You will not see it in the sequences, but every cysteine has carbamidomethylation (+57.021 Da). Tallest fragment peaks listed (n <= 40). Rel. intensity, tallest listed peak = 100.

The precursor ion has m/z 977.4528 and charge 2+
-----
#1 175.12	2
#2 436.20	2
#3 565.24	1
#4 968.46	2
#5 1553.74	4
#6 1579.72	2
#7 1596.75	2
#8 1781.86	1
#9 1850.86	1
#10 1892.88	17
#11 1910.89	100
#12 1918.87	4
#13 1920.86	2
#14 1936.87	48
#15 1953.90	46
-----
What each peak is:
* 175.12 = y1
* 436.20 = y3
* 565.24 = y4
* 968.46 = precursor-H2O++
* 1579.72 = y12-NH3
* 1596.75 = y12
* 1953.90 = precursor
Suggested sequence: ELDREFGELK(carb)EETCR
Assignment confidence: 30%
Also possible: (carb)-ELDREFGELKEETCR (prob. 5%)
Localization is not certain.

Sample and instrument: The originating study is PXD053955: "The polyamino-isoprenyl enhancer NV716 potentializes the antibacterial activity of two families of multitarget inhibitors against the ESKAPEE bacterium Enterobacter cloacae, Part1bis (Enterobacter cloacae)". The analysed material came from Enterobacter cloacae. Cells treated overnight with probe plus NV716 were bead-lysed, clicked to desthiobiotin-PEG3-azide and enriched on streptavidin. Proteins ran briefly into a NuPAGE gel and were trypsin digested. LC-MS/MS ran on a Q Exactive Plus with HCD, label-free quantification. Conditions of this sample: strain: ATCC 23355; material: cell lysate; extract: streptavidin enrichment of click-labelled proteins. Proteins were cut into peptides with trypsin. The measurements were made on Q Exactive Plus. The software merged each recognised isotope cluster into one peak at charge 1.